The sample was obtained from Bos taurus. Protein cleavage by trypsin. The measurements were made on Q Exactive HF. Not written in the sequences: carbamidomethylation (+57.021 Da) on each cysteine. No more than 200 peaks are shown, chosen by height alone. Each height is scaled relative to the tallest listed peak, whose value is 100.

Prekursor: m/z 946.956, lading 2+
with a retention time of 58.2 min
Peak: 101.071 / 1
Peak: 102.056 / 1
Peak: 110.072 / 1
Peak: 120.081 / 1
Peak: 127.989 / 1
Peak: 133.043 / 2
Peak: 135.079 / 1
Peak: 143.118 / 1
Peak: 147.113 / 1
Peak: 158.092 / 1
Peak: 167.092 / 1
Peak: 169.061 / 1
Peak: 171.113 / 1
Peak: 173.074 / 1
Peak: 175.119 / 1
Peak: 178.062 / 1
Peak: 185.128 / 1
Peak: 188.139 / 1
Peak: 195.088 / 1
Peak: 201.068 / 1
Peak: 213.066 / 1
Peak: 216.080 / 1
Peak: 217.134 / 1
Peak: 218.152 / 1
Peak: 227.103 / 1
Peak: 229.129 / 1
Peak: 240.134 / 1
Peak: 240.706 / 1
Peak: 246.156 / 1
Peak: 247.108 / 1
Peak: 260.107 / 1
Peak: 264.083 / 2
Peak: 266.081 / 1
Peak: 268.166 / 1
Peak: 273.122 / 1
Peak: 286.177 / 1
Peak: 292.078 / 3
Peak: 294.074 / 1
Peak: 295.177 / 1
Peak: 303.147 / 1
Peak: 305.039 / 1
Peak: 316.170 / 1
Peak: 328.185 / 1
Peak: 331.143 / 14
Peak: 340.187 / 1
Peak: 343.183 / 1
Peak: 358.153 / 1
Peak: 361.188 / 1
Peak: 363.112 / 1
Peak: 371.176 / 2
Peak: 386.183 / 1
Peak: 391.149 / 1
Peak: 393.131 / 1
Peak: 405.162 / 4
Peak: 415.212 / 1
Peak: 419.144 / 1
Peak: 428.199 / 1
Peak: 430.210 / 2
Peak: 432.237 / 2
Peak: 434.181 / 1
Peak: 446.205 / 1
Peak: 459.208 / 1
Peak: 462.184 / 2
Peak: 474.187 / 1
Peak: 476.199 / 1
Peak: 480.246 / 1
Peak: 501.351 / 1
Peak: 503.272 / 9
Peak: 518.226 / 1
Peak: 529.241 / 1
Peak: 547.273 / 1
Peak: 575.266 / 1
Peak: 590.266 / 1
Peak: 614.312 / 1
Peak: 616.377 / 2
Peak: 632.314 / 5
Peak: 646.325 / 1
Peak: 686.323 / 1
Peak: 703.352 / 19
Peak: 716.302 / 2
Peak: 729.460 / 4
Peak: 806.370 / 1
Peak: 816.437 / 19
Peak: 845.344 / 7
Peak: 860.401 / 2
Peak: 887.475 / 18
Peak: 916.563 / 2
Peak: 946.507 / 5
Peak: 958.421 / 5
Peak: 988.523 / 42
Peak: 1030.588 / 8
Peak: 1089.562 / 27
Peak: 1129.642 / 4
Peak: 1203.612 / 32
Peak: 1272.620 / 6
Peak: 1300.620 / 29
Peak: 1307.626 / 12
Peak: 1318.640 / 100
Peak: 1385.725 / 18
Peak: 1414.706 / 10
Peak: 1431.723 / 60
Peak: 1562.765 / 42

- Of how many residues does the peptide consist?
  A total of 17 residues.

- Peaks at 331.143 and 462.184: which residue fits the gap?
  Taking the difference yields 131.041, in agreement with methionine (M), residue mass 131.040.

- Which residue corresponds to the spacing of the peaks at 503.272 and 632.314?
  Delta = 129.042; match: glutamate (E) (residue mass 129.043).

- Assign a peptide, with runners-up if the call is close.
  AVCMLS[+27.9949]NTTAIAEAWAR
Posterior probability: 0.90

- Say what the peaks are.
  y1 +R 175.119
y2 +A 246.156
y3 +W 432.237
y4 +A 503.272
y5 +E 632.314
y6 +A 703.352
y7 +I 816.437
y8 +A 887.475
y9 +T 988.523
y10 +T 1089.562
y11 +N 1203.612
y12 +S[+27.9949] 1318.640
y13 +L 1431.723
y14 +M 1562.765
b2 +AV 171.113
b3 +C 331.143
b4 +M 462.184
b5 +L 575.266
y1-NH3 158.092
y2-NH3 229.129
y3-NH3 415.212
y6-NH3 686.323
y12-H2O 1300.620
y13-NH3 1414.706
a2 143.118
a3 303.147
a5 547.273
int(AI) 185.128
int(VC) 260.107
int(CM-CO) 264.083
int(TAI-H2O) 268.166
int(TAI) 286.177
int(CM) 292.078
int(VCM) 391.149
int(CML) 405.162
imm. E 102.056
imm. C(cam) 133.043

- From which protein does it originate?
  Tubulin alpha-1B chain (P81947), residues 374 to 390; the same sequence is also encoded elsewhere (other genes: 10).

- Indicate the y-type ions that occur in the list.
  y1, y2, y3, y4, y5, y6, y7, y8, y9, y10, y11, y12, y13 and y14.

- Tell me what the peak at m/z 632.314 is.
  Ion y5 is the peak at m/z 632.314: the last 5 residues (EAWAR), charge 1+.

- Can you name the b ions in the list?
  b2, b3, b4 and b5.